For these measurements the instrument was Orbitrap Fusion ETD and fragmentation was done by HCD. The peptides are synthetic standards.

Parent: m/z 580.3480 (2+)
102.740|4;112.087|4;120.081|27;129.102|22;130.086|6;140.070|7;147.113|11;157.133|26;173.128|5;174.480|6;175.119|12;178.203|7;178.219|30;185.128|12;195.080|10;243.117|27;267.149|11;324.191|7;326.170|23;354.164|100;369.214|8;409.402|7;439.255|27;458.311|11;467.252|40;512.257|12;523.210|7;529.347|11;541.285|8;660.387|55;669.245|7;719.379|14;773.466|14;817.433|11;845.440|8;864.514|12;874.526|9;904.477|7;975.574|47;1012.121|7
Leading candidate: AITTLMAGILR [0.99]
PTMs: none
Calculated monoisotopic mass: 1158.6795 Da
Precursor error: +1.7 ppm
Share of listed intensity explained: 31%
Cleavages seen: 7 of 10
Order not shown by the fragments: A1-I2, G8-L10
Assignments: 112.087 (imm. R-NH3) | 157.133 (a2) | 175.119 (y1) | 185.128 (b2) | 369.214 (b4-H2O) | 458.311 (y4) | 529.347 (y5) | 660.387 (y6) | 773.466 (y7) | 874.526 (y8) | 975.574 (y9)